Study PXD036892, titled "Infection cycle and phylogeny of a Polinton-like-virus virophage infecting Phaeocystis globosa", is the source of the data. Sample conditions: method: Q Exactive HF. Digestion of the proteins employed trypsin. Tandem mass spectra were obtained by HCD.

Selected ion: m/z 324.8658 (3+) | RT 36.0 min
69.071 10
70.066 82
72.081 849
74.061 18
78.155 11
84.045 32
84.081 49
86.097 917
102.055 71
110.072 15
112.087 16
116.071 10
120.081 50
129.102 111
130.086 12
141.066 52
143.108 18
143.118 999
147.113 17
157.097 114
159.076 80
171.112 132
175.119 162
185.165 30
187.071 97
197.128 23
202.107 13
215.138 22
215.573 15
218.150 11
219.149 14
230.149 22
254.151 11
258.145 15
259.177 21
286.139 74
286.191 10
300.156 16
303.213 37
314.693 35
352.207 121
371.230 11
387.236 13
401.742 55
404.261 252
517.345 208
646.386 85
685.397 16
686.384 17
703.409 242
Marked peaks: 175.119 (y_1), 303.213 (y_2), 404.261 (y_3), 517.345 (y_4), 259.177 (y_4^2+), 646.386 (y_5), 703.409 (y_6), 352.207 (y_6^2+), 401.742 (y_7^2+), 171.112 (b_2), 387.236 (y_3-NH3), 314.693 (y_5-H2O^2+), 685.397 (y_6-H2O), 686.384 (y_6-NH3), 143.118 (a_2), 129.102 (int. VG-CO), 157.097 (int. VG), 159.076 (int. GE-CO), 187.071 (int. GE), 197.128 (int. IT-H2O), 215.138 (int. IT), 230.149 (int. TK), 286.139 (int. VGE), 300.156 (int. GEI), 72.081 (imm(V)), 74.061 (imm(T)), 84.045 (imm(E-H2O)), 84.081 (imm(K-NH3)), 86.097 (imm(L/I)), 102.055 (imm(E)), 112.087 (imm(R-NH3))
Top candidate: GLVGEITKR
Conf.: 0.99
PTMs: none | Explained intensity: 92% | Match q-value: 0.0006